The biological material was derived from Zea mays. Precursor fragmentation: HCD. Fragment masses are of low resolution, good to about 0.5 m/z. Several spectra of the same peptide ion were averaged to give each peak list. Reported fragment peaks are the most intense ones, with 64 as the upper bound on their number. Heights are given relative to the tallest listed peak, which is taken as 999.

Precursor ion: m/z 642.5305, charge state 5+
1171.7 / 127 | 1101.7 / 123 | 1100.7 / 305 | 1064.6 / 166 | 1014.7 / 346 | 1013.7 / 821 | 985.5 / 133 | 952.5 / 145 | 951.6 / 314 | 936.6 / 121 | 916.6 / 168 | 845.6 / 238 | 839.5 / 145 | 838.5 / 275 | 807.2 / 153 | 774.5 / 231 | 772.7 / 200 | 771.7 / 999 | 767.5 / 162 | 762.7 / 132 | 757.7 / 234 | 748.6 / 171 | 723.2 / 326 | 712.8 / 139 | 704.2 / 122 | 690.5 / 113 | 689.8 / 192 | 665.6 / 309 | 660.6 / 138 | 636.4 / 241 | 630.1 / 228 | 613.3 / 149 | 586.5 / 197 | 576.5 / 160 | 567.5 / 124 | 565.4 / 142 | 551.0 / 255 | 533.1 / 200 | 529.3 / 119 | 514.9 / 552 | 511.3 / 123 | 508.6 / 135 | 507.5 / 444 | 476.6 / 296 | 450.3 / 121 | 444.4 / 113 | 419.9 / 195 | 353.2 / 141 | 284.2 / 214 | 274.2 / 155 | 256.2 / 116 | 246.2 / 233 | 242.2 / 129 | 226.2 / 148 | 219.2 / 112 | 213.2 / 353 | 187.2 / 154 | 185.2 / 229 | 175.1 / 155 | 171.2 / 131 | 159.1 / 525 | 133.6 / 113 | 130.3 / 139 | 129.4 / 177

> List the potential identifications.
* KPHTSTADLLSWSATAPDASASPAASSRPSLK (firm, 99%)

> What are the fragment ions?
771.7: y(16)²⁺, 1013.7: y(10), 514.9: y(16)³⁺, 159.1: W immonium, 507.5: y(10)²⁺, 1014.7: y(10) 13C, 723.2: y(15)²⁺, 951.6: b(9), 665.6: y(14)²⁺, 1100.7: y(11), 476.6: b(9)²⁺, 838.5: b(8), 845.6: y(8), 774.5: y(7), 630.1: y(13)²⁺, 586.5: y(12)²⁺, 419.9: b(8)²⁺, 748.6: b(14)²⁺, 916.6: y(9), 1064.6: b(10), 576.5: b(11)²⁺, 807.2: y(17)²⁺, 226.2: b(2), 839.5: b(8) 13C, 952.5: b(9) 13C, 1171.7: y(12), 1101.7: y(11) 13C, 936.6: y(20)²⁺, 444.4: y(4)

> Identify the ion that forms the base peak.
Ion y(16)²⁺ is the peak at m/z 771.7: the last 16 residues (PDASASPAASSRPSLK), charge 2+.

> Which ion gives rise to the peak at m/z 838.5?
At m/z 838.5 the ion is b(8), which denotes the first 8 residues (KPHTSTAD), charge 1+.

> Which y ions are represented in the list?
y4, y7, y8, y9, y10, y11, y12, y13, y14, y15, y16, y17 and y20.

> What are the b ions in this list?
b2, b8, b9, b10, b11 and b14.